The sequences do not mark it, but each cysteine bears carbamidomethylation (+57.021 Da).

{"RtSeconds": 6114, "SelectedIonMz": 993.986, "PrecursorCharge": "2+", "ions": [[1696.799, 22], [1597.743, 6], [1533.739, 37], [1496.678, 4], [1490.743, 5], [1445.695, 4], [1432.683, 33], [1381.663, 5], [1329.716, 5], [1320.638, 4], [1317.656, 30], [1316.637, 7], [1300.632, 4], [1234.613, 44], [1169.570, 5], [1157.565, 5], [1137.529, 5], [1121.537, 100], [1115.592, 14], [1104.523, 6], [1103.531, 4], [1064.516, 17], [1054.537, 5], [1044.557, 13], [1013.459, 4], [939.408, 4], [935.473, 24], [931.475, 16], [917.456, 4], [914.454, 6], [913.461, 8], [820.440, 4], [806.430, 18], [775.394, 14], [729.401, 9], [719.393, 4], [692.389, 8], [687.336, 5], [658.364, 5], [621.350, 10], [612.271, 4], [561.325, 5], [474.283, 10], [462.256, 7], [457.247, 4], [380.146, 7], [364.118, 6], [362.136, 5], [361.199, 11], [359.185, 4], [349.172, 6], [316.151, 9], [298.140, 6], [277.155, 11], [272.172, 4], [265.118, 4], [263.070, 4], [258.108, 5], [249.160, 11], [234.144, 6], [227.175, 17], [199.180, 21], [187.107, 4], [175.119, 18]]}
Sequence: ILYTDM[+15.9949]LGEENAFLWR
Estimated confidence: 99%
Share of listed intensity explained: 69% | Backbone bonds with an ion: 14 of 15 | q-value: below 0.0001 | Order taken from the database: none
Fragment assignments: 1121.537 is y9 | 1234.613 is y10 | 1533.739 is y13-CH4SO | 1432.683 is y12-CH4SO | 1317.656 is y11-CH4SO | 935.473 is y7 | 1696.799 is y14-CH4SO | 199.180 is a2 | 806.430 is y6 | 175.119 is y1 | 1064.516 is y8 | 227.175 is b2 | 277.155 is LY internal | 249.160 is LY-CO internal | 361.199 is y2 | 474.283 is y3 | 621.350 is y4 | 692.389 is y5 | 380.146 is YTD internal | 364.118 is TDM[+15.9949] internal | 1597.743 is y13 | 1381.663 is y11 | 362.136 is YTD-H2O internal | 263.070 is DM[+15.9949] internal | 265.118 is YT internal | 917.456 is y7-H2O | 1496.678 is y12 | 1103.531 is y9-H2O
Probably co-isolated: ISDVQEFDSFTSAVIDSK (2+), giving 234.144 is y2 | 316.151 is b3 | 349.172 is y3 | 462.256 is y4 | 561.325 is y5 | 719.393 is y7 | 820.440 is y8 | 1054.537 is y10 | 1169.570 is y11 | 1316.637 is y12

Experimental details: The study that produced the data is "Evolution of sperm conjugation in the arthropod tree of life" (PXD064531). Sample details: organism: Cuerna striata; material: spermatostyles (pooled from several males); extract: SDS-PAGE gel slice, in-gel tryptic digest; fraction: gel slice 3. Protease used: trypsin. Spectra from Orbitrap Fusion Lumos.